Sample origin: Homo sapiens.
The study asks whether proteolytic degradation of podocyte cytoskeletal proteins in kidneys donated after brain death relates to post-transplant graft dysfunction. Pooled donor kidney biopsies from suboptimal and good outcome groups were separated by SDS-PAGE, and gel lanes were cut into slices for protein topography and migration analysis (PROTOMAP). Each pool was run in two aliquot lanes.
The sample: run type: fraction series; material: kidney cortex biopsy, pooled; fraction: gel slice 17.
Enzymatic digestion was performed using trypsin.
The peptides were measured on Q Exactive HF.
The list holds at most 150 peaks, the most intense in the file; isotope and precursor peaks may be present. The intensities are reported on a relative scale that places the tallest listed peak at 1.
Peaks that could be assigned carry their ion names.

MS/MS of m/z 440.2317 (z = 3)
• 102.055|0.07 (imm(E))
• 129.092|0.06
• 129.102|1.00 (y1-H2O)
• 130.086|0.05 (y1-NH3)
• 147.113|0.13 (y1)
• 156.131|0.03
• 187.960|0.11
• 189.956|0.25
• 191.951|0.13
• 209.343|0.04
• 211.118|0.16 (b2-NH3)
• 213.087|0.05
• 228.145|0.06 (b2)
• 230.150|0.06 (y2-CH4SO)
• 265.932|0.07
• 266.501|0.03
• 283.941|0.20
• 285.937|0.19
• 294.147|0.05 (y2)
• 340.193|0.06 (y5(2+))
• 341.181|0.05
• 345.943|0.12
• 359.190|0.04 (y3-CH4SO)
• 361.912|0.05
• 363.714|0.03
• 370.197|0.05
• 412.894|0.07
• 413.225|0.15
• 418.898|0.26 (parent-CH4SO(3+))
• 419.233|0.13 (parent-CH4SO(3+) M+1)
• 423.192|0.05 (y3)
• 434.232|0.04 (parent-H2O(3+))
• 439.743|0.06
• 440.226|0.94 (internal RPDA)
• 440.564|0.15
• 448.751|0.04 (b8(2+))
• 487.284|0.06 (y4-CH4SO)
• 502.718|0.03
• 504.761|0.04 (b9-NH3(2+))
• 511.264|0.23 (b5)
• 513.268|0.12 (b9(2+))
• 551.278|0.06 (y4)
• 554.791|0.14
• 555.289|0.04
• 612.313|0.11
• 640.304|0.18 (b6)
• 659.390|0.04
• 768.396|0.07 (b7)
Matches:
1. ARPDAEKKEM[Oxidation]K, probability 0.99
Chemical formula: C54H95N17O19S
Explained intensity: 64%
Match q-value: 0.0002
From protein: Actin-related protein 2/3 complex subunit 2 (ARPC2, O15144)
Residues: 280-290
Observed mass: 1317.673 Da